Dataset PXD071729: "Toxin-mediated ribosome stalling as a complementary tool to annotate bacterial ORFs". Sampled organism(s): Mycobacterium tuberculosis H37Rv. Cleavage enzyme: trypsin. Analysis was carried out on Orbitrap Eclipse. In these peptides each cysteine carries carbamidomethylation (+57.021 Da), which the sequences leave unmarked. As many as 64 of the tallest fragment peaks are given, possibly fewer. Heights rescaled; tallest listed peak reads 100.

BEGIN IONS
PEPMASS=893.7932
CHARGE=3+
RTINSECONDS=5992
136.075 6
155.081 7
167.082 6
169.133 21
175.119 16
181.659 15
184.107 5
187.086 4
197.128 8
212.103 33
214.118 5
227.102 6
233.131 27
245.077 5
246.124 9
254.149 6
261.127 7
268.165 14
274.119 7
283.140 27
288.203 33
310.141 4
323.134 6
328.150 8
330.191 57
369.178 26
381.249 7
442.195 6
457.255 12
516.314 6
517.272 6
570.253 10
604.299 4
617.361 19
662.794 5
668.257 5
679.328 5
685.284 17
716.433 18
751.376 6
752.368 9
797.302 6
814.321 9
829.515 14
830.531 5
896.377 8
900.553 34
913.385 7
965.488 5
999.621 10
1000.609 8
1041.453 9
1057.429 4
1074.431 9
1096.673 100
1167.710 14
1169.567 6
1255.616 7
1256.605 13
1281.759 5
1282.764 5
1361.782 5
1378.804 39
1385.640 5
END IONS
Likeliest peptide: M[Oxidation]LPETNQDEVQPNAPVALVTVEIR [99%]
PTMs: oxidation on M1 | Formula: C115H191N31O40S | Precursor mass error: -0.3 ppm | From protein: Conserved protein (Rv0831c, O53842) | Species: Mycobacterium tuberculosis
Peak annotations: 175.12 is y1; 288.20 is y2; 516.31 is y4; 617.36 is y5; 716.43 is y6; 829.52 is y7; 900.55 is y8; 999.62 is y9; 1096.67 is y10; 1167.71 is y11; 1281.76 is y12; 1378.80 is y13; 261.13 is b2; 1361.78 is y13-NH3; 197.13 is b2-CH4SO; 685.28 is b6-NH3; 233.13 is a2; 184.11 is PN-CO internal; 212.10 is PN internal; 227.10 is PE internal; 245.08 is DE internal; 268.17 is APV internal; 283.14 is PNA internal; 310.14 is PET-H2O internal; 328.15 is PET internal; 381.25 is PVAL internal; 442.20 is PETN internal; 570.25 is PETNQ internal; 1282.76 is y12+i